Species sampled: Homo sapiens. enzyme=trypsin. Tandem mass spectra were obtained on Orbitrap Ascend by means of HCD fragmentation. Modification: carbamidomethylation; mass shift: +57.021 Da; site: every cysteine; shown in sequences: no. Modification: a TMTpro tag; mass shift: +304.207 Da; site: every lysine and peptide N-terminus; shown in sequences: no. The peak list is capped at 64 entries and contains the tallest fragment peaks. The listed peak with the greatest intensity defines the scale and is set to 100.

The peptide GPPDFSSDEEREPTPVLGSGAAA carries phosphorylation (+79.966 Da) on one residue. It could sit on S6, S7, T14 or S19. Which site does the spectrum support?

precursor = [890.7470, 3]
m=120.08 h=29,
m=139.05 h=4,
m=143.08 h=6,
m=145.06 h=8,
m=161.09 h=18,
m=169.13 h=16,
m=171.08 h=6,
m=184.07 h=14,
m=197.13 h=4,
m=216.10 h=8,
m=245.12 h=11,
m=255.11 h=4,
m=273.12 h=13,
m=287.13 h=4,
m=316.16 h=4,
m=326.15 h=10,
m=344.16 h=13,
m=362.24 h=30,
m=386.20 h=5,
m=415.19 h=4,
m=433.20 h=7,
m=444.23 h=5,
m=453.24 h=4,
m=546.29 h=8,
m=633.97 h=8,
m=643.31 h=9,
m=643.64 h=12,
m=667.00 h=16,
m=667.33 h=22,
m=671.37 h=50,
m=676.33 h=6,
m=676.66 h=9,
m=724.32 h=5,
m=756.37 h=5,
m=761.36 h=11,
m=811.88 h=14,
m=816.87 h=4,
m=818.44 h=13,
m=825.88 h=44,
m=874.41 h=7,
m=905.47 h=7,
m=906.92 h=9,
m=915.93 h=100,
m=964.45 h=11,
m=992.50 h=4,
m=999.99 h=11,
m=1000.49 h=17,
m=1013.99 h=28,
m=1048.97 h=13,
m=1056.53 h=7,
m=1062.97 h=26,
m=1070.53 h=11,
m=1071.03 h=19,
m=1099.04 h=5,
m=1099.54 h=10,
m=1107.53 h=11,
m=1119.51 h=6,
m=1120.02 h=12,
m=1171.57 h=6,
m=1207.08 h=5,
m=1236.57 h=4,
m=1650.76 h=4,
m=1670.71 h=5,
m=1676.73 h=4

T14 bears the modification, and the peptide is GPPDFSSDEEREPT(ph)PVLGSGAAA. With the modification on T14 there is a fit to y6 at 433.20, y7 at 546.29 and b16 2+ at 1062.97; with it on S19 there is not. Evidence: b11 2+ at 761.36, b12 2+ at 825.88 and b8 at 1107.53. Fits T14. Does not fit S7. The evidence from b11 2+ at 761.36, b12 2+ at 825.88 and b8 at 1107.53 fits T14 and not S6.

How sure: 99%
Peak identities: {"b14-H3PO4 2+": 915.93, "b4": 671.37, "b12 2+": 825.88, "b1": 362.24, "F immonium": 120.08, "b16-H3PO4 2+": 1013.99, "b16 2+": 1062.97, "b17-H3PO4 2+ isotope": 1071.03, "y2": 161.09, "int. PV-CO": 169.13, "int. GSGA": 273.12, "b5": 818.44, "b17 2+ isotope": 1120.02, "b11 2+": 761.36, "b8": 1107.53, "b17-H3PO4 2+": 1070.53, "b15-H3PO4 2+": 964.45, "b18-H3PO4 2+ isotope": 1099.54, "y7": 546.29, "int. GS": 145.06, "int. SGA": 216.10, "b6": 905.47, "y6": 433.20, "b13 2+": 874.41, "b17 2+": 1119.51, "y2-H2O": 143.08, "b18-H3PO4 2+": 1099.04, "int. PV": 197.13, "b12-H2O 2+": 816.87, "y6-H2O": 415.19, "b12": 1650.76, "b9": 1236.57, "int. SGAA": 287.13, "b7": 992.50}